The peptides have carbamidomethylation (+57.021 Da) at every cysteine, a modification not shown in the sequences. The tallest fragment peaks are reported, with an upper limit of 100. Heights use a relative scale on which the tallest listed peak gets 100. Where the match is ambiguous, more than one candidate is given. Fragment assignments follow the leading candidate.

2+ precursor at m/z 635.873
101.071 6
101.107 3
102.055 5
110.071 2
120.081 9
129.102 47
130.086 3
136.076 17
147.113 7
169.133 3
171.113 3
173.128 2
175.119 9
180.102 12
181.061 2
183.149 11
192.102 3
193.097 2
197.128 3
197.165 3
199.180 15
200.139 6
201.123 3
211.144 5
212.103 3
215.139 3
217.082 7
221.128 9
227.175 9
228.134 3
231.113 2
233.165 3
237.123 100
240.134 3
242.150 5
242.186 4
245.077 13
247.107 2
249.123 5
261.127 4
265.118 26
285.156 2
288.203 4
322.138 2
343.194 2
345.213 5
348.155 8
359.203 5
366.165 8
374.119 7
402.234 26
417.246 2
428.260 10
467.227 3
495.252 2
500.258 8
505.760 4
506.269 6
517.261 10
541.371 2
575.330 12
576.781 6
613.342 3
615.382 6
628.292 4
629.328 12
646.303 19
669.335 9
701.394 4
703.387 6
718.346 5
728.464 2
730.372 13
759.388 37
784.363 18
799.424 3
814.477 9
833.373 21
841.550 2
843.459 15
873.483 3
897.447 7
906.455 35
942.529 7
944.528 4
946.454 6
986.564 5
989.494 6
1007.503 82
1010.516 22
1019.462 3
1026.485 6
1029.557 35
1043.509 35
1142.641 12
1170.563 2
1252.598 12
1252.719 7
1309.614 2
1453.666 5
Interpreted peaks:
| m/z | ion |
|---|---|
| 175.119 | y1 +R |
| 288.203 | y2 +L |
| 417.246 | y3 +E |
| 629.328 | y5 +PD |
| 730.372 | y6 +T |
| 843.459 | y7 +L |
| 942.529 | y8 +V |
| 1029.557 | y9 +S |
| 1142.641 | y10 +L |
| 242.186 | b2 +KL |
| 541.371 | b5 +SVL |
| 101.107 | a1 |
| 102.055 | immonium E |
Call: KLSVLTPDELR
Reliability: 0.90
Runners-up: nothing close
Mods: none; Formula: C56H99N15O18; Theoretical neutral mass: 1269.7293 Da; Bond coverage: 9 of 10; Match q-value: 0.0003; Residues the ladder does not order: P7-D8

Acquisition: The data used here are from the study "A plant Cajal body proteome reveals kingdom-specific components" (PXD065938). The sample was obtained from Nicotiana benthamiana. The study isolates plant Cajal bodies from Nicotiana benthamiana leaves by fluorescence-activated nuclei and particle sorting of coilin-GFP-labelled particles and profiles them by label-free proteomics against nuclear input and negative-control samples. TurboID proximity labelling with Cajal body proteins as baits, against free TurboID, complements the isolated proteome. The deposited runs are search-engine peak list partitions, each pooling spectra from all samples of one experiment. Sample details: material: leaf nuclear fractions and isolated Cajal bodies; extract: fluorescence-activated sorted nuclei and particles, crosslink reversed; method: label-free, Orbitrap Exploris 480, top20 HCD; pooled peak list. The protease here was trypsin. Charge deconvolution was applied to those fragments whose charge was readable.